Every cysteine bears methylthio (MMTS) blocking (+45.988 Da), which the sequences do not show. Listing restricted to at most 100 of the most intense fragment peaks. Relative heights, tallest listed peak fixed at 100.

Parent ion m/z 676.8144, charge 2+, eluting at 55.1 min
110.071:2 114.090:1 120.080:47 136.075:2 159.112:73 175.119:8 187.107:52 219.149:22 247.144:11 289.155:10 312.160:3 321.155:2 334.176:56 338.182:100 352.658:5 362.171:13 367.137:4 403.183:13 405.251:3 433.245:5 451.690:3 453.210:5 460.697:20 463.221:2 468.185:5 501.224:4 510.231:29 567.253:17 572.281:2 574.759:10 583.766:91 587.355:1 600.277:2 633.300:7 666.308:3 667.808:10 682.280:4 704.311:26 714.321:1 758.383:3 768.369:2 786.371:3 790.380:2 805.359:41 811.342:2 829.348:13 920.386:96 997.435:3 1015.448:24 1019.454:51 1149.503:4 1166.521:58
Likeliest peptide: SVFVDTHNDYR - 0.99
Elemental formula: C59H85N17O20
Mass error: -1.1 ppm
Matched intensity: 95%
Backbone bonds with an ion: 10 of 10
Neutral mass: 1351.614 Da
Order not fixed by the main ion series: none
Assignments: 110.071 (imm. H) | 120.080 (imm. F) | 136.075 (imm. Y) | 159.112 (a2) | 175.119 (y1) | 187.107 (b2) | 219.149 (int VF-CO) | 247.144 (int VF) | 321.155 (y2-NH3) | 334.176 (b3) | 338.182 (y2) | 352.658 (y5^2+) | 362.171 (int FVD) | 367.137 (int HND) | 403.183 (y6^2+) | 405.251 (a4) | 433.245 (b4) | 451.690 (y7-H2O^2+) | 453.210 (y3) | 460.697 (y7^2+) | 463.221 (int FVDT) | 468.185 (int DTHN) | 501.224 (y8-H2O^2+) | 510.231 (y8^2+) | 567.253 (y4) | 574.759 (y9-H2O^2+) | 583.766 (y9^2+) | 633.300 (y10^2+) | 667.808 (prec-H2O^2+) | 704.311 (y5) | 758.383 (a7) | 768.369 (b7-H2O) | 786.371 (b7) | 805.359 (y6) | 920.386 (y7) | 997.435 (b9-H2O) | 1015.448 (b9) | 1019.454 (y8) | 1149.503 (y9-NH3) | 1166.521 (y9)

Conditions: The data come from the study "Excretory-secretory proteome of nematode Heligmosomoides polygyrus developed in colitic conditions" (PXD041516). Species of origin: Heligmosomoides polygyrus bakeri. Sample details: material: excretory-secretory products; time: L4 stage (6 days post infection). The peptides result from digestion with trypsin. Mass spectrometer used: LTQ Orbitrap Elite.